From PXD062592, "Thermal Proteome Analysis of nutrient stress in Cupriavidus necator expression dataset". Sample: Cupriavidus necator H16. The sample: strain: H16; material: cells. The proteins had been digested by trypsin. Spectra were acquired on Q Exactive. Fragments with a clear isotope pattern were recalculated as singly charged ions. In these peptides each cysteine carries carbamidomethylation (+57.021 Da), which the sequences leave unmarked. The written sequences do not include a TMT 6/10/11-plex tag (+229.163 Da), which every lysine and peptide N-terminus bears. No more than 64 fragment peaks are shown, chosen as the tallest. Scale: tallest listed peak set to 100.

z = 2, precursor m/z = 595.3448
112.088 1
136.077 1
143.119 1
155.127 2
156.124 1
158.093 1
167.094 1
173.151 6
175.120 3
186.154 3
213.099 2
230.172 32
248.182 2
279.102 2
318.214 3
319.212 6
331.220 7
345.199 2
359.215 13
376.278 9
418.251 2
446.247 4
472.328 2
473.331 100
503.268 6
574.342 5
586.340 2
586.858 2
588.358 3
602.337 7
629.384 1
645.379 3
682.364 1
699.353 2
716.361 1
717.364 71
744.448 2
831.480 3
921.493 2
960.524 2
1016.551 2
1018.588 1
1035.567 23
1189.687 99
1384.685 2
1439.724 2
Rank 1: ESGVDPK [0.99]
Calculated monoisotopic mass: 1188.6756 Da
Error: -0.5 ppm
Matched intensity: 82%
Protein: Probable extra-cytoplasmic solute receptor,putative component of transport system, tripartite tricarboxylate transport (TTT) family (H16_A3718, Q0K5E7)
Taxon: Cupriavidus necator
Residues whose order the peaks leave open: none
Identified fragments:
112.088 1 unknown
136.077 1 unknown
143.119 1 unknown
155.127 2 unknown
156.124 1 unknown
158.093 1 unknown
167.094 1 unknown
173.151 6 unknown
175.120 3 unknown
186.154 3 unknown
213.099 2 unknown
230.172 32 tag ion
248.182 2 unknown
279.102 2 unknown
318.214 3 unknown
319.212 6 unknown
331.220 7 a1
345.199 2 unknown
359.215 13 b1
376.278 9 y1
418.251 2 a2
446.247 4 b2
472.328 2 unknown
473.331 100 y2
503.268 6 b3
574.342 5 a4
586.340 2 precursor-H2O 2+
586.858 2 unknown
588.358 3 y3
602.337 7 b4
629.384 1 unknown
645.379 3 unknown
682.364 1 unknown
699.353 2 b5-H2O
716.361 1 unknown
717.364 71 b5
744.448 2 y5
831.480 3 y6
921.493 2 unknown
960.524 2 unknown
1016.551 2 unknown
1018.588 1 unknown
1035.567 23 unknown
1189.687 99 precursor
1384.685 2 unknown
1439.724 2 unknown